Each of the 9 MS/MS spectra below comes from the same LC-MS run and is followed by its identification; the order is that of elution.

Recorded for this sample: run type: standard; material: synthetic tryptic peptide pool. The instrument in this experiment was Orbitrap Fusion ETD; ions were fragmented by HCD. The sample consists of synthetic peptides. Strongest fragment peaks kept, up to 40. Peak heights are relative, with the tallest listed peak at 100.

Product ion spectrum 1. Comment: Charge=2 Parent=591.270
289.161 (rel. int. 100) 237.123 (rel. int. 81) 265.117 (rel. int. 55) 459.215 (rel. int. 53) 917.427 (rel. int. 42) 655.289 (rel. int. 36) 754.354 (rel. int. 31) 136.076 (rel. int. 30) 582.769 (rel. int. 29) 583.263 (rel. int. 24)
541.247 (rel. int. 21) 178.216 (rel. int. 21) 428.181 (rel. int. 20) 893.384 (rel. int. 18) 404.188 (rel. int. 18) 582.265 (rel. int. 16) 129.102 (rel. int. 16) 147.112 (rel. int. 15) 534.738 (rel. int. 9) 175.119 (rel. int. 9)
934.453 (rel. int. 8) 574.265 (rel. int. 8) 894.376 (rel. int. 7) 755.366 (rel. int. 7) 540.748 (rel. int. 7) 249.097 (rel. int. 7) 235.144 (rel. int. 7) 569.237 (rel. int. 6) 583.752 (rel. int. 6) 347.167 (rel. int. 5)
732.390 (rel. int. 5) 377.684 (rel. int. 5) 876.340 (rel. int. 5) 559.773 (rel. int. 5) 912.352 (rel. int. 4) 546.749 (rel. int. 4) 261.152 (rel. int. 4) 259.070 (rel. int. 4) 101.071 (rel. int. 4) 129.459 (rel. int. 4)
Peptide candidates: {"TYYVNHN[+0.9840]NR": 0.99}
Chemical formula: C51H72N16O17
Bonds covered: 8 of 8
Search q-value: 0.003
Stretches of unproven order: none
Fragment assignments: 136.076 is immonium Y; 175.119 is y1; 237.123 is a2; 265.117 is b2; 289.161 is y2; 377.684 is y6^2; 404.188 is y3; 428.181 is b3; 459.215 is y7^2; 540.748 is y8^2; 541.247 is y4; 582.265 is prec-18^2; 655.289 is y5; 754.354 is y6; 755.366 is y6 M+1; 876.340 is b7-17; 893.384 is b7; 894.376 is b7 M+1; 917.427 is y7

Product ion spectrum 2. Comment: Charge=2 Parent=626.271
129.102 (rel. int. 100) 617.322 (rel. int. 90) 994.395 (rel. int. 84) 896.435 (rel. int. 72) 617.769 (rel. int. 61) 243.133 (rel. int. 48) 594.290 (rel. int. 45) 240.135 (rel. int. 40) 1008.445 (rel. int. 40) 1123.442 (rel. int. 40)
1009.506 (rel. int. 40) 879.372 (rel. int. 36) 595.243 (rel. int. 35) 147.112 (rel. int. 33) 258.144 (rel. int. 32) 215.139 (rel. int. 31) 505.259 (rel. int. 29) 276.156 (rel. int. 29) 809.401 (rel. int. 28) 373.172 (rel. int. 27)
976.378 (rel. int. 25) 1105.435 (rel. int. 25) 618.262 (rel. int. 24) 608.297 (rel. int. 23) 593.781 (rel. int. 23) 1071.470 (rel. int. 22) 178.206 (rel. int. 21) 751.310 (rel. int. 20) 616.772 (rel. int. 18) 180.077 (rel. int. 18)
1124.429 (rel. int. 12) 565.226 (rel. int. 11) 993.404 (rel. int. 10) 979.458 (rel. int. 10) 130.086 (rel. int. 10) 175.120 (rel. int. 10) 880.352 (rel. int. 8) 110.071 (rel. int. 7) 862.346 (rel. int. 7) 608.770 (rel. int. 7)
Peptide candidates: {"KEN[+0.9840]QWC[+57.0215]EEK": 0.95}
Chemical formula: C52H78N14O20S
Bonds covered: 7 of 8
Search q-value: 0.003
Stretches of unproven order: C6-E7
Fragment assignments: 129.102 is y1-18; 130.086 is y1-17; 147.112 is y1; 240.135 is b2-18; 258.144 is b2; 276.156 is y2; 373.172 is b3; 565.226 is y4; 617.769 is prec-17^2; 618.262 is prec-17^2 M+1; 751.310 is y5; 862.346 is y6-17; 879.372 is y6; 976.378 is b7; 994.395 is y7; 1105.435 is b8; 1123.442 is y8; 1124.429 is y8 M+1

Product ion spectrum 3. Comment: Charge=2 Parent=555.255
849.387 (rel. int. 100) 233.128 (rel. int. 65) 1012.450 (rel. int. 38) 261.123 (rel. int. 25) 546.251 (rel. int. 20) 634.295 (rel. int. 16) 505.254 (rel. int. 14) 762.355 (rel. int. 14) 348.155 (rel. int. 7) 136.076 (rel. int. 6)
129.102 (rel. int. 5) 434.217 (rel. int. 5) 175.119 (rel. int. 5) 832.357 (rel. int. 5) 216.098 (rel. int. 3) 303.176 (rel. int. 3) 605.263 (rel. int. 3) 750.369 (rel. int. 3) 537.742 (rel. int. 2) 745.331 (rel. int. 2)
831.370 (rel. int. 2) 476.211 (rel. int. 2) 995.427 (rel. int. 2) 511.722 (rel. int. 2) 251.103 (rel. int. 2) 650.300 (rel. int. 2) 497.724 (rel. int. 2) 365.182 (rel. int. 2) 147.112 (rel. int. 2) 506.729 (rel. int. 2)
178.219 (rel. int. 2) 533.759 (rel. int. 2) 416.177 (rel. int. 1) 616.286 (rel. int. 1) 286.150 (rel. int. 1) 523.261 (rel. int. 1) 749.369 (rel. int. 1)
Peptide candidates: {"PYSQEAMQR": 0.99}
Chemical formula: C46H72N14O16S
Bonds covered: 8 of 8
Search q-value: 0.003
Stretches of unproven order: none
Fragment assignments: 136.076 is immonium Y; 175.119 is y1; 216.098 is int. SQ; 233.128 is a2; 251.103 is int. YS; 261.123 is b2; 286.150 is y2-17; 303.176 is y2; 348.155 is b3; 416.177 is int. SQEA; 434.217 is y3; 476.211 is b4; 497.724 is y8-18^2; 505.254 is y4; 506.729 is y8^2; 546.251 is prec-18^2; 616.286 is y5-18; 634.295 is y5; 745.331 is y6-17; 762.355 is y6; 831.370 is y7-18; 832.357 is y7-17; 849.387 is y7; 995.427 is y8-17; 1012.450 is y8

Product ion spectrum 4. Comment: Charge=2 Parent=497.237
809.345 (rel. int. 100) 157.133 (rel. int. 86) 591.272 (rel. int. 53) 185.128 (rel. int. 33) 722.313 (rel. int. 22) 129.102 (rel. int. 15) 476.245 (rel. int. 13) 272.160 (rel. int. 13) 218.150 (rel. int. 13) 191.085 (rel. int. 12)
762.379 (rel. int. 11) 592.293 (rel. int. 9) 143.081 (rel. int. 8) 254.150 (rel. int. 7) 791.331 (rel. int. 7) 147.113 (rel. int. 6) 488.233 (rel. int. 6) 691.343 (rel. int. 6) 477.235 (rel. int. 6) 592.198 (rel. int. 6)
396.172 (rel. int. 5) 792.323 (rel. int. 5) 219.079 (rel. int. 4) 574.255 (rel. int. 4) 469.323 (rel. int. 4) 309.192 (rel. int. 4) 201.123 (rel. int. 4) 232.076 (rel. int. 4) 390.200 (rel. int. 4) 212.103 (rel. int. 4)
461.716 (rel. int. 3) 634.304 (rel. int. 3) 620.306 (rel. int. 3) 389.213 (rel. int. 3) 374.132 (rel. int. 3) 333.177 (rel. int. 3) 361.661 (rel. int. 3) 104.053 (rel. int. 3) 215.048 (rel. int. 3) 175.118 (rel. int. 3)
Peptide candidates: {"ALSMNSGN[+0.9840]AK": 0.90, "ALSMN[+0.9840]SGNAK": 0.05}
Chemical formula: C39H68N12O16S
Bonds covered: 9 of 9
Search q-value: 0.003
Stretches of unproven order: none
Fragment assignments for the first candidate: 104.053 is immonium M; 129.102 is y1-18; 147.113 is y1; 157.133 is a2; 185.128 is b2; 191.085 is int. SM-28; 201.123 is y2-17; 218.150 is y2; 219.079 is int. SM; 254.150 is b3-18; 272.160 is b3; 333.177 is y3; 361.661 is y7^2; 374.132 is int. NSGN[+0.9840]; 390.200 is y4; 396.172 is y8-18^2; 461.716 is y9^2; 477.235 is y5; 488.233 is prec-18^2; 591.272 is y6; 722.313 is y7; 791.331 is y8-18; 792.323 is y8-17; 809.345 is y8

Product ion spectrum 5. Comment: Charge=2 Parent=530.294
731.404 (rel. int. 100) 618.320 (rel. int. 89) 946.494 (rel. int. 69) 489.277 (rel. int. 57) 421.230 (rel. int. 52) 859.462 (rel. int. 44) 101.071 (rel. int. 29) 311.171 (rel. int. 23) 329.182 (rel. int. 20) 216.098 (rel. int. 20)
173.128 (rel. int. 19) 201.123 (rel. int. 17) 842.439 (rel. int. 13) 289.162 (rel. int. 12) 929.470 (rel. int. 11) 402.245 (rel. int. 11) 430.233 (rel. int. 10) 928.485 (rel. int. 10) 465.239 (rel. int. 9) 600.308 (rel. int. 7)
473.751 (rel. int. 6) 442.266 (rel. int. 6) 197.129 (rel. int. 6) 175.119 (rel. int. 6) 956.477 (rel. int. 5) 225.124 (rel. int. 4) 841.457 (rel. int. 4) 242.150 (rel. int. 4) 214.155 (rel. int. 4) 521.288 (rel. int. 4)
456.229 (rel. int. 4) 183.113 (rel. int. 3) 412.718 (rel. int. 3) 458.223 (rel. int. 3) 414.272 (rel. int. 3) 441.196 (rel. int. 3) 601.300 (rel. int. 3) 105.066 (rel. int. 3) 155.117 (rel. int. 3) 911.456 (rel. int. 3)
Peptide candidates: {"ISQLESLNR": 0.99}
Chemical formula: C44H78N14O16
Bonds covered: 8 of 8
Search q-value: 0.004
Stretches of unproven order: none
Fragment assignments: 101.071 is immonium Q; 173.128 is a2; 175.119 is y1; 183.113 is b2-18; 201.123 is b2; 214.155 is int. QL-28; 216.098 is int. SQ; 242.150 is int. QL; 289.162 is y2; 311.171 is b3-18; 329.182 is b3; 402.245 is y3; 414.272 is a4; 421.230 is y7-18^2; 430.233 is y7^2; 442.266 is b4; 458.223 is int. SQLE; 465.239 is y8-17^2; 473.751 is y8^2; 489.277 is y4; 521.288 is prec-18^2; 600.308 is y5-18; 618.320 is y5; 731.404 is y6; 841.457 is y7-18; 842.439 is y7-17; 859.462 is y7; 928.485 is y8-18; 929.470 is y8-17; 946.494 is y8

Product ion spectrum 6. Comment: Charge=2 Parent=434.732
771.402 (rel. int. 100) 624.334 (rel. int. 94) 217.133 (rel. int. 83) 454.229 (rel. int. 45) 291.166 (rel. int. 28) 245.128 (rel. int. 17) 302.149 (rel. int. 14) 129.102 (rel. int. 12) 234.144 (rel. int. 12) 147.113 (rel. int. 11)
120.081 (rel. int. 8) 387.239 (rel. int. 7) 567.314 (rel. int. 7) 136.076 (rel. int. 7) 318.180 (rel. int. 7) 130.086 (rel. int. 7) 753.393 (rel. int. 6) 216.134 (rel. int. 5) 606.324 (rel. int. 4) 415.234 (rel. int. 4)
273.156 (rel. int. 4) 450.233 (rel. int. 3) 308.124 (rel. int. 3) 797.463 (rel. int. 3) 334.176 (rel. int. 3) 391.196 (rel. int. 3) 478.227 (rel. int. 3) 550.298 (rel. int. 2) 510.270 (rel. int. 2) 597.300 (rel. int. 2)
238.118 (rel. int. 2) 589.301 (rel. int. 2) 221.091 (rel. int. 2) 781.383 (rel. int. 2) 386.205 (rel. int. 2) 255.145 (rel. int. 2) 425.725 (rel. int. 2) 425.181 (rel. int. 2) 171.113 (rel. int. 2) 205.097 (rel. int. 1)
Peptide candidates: {"PFGIYGSK": 0.99}
Chemical formula: C42H61N9O11
Bonds covered: 7 of 7
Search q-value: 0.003
Stretches of unproven order: none
Fragment assignments: 120.081 is immonium F; 129.102 is y1-18; 130.086 is y1-17; 136.076 is immonium Y; 147.113 is y1; 171.113 is int. GI; 205.097 is int. FG; 216.134 is y2-18; 217.133 is a2; 221.091 is int. YG; 234.144 is y2; 245.128 is b2; 273.156 is y3-18; 291.166 is y3; 302.149 is b3; 308.124 is int. YGS; 318.180 is int. FGI; 334.176 is int. GIY; 386.205 is y7^2; 387.239 is a4; 391.196 is int. GIYG; 415.234 is b4; 425.725 is prec-18^2; 454.229 is y4; 567.314 is y5; 606.324 is y6-18; 624.334 is y6; 753.393 is y7-18; 771.402 is y7

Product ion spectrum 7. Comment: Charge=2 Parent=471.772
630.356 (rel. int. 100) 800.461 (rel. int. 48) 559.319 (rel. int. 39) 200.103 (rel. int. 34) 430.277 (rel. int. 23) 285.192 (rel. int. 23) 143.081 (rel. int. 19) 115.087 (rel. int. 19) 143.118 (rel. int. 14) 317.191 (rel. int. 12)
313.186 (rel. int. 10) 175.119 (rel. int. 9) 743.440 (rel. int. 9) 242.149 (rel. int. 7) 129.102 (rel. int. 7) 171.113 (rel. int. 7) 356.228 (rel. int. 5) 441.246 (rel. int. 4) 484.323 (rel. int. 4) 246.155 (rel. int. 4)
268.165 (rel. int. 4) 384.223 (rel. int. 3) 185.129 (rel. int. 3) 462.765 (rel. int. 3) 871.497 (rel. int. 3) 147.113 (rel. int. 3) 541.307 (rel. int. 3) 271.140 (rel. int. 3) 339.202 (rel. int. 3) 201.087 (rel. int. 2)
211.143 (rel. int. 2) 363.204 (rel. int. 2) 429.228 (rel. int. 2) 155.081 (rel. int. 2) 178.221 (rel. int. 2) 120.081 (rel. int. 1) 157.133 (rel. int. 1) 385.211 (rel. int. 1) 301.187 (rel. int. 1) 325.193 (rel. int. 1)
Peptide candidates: {"AAGLAELAAR": 0.99}
Chemical formula: C40H71N13O13
Bonds covered: 9 of 9
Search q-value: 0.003
Stretches of unproven order: none
Fragment assignments: 115.087 is a2; 143.081 is b2; 143.118 is int. GL-28; 157.133 is int. LA-28; 171.113 is int. GL; 175.119 is y1; 185.129 is int. LA; 200.103 is b3; 201.087 is int. AE; 242.149 is int. AGL; 246.155 is y2; 285.192 is a4; 313.186 is b4; 317.191 is y3; 356.228 is a5; 384.223 is b5; 385.211 is int. AELA; 430.277 is y4; 462.765 is prec-18^2; 541.307 is y5-18; 559.319 is y5; 630.356 is y6; 743.440 is y7; 800.461 is y8; 871.497 is y9

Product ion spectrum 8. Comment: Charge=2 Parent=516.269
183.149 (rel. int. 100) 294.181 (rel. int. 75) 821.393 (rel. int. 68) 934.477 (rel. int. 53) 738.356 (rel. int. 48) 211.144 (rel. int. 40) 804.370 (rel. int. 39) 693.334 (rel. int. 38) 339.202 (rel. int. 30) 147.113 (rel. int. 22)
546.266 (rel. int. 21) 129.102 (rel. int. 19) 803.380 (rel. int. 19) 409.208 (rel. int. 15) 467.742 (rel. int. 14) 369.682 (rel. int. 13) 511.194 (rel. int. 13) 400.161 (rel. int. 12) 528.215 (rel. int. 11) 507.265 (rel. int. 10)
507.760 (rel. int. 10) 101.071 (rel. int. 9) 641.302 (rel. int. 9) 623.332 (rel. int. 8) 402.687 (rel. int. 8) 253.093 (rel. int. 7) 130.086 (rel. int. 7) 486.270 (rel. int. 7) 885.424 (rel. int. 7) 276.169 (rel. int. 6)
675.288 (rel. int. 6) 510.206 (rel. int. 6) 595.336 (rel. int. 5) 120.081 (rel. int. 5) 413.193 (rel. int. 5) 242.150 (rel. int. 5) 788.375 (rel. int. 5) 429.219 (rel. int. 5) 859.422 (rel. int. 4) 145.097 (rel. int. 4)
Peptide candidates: {"PLQFHDFK": 0.99}
Chemical formula: C50H70N12O12
Bonds covered: 7 of 7
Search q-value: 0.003
Stretches of unproven order: none
Fragment assignments: 101.071 is immonium Q; 120.081 is immonium F; 129.102 is y1-18; 130.086 is y1-17; 147.113 is y1; 183.149 is a2; 211.144 is b2; 242.150 is int. LQ; 253.093 is int. HD; 276.169 is y2-18; 294.181 is y2; 339.202 is b3; 369.682 is b6^2; 400.161 is int. FHD; 402.687 is y6-17^2; 409.208 is y3; 413.193 is int. QFH; 467.742 is y7^2; 486.270 is b4; 507.265 is prec-18^2; 507.760 is prec-17^2; 528.215 is int. QFHD; 546.266 is y4; 595.336 is a5; 623.332 is b5; 693.334 is y5; 738.356 is b6; 803.380 is y6-18; 804.370 is y6-17; 821.393 is y6; 885.424 is b7; 934.477 is y7

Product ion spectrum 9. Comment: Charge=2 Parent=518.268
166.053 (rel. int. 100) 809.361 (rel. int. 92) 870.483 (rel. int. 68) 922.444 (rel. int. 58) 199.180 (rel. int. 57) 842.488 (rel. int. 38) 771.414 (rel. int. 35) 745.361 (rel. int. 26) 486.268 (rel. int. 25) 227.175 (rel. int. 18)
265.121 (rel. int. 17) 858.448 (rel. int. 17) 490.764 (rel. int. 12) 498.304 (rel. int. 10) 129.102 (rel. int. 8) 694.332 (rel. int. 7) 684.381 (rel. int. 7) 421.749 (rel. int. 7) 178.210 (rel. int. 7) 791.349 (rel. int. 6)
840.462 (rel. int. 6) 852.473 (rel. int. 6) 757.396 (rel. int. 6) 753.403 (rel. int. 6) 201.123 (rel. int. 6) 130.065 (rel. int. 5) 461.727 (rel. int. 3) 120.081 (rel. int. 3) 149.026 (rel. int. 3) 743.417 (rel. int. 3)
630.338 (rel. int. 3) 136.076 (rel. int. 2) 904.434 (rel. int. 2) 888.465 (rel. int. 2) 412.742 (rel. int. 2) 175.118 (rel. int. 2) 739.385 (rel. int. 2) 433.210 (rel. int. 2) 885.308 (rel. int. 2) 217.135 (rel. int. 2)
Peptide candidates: {"ILDRWSVM[+15.9949]": 0.99}
Chemical formula: C46H74N12O13S
Bonds covered: 7 of 7
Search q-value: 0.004
Stretches of unproven order: none
Fragment assignments: 166.053 is y1; 199.180 is a2; 201.123 is y2-64; 227.175 is b2; 265.121 is y2; 461.727 is y7^2; 486.268 is prec-64^2; 498.304 is b4; 630.338 is y5-64; 684.381 is b5; 694.332 is y5; 743.417 is a6; 745.361 is y6-64; 753.403 is b6-18; 771.414 is b6; 791.349 is y6-18; 809.361 is y6; 842.488 is a7; 852.473 is b7-18; 858.448 is y7-64; 870.483 is b7; 904.434 is y7-18; 922.444 is y7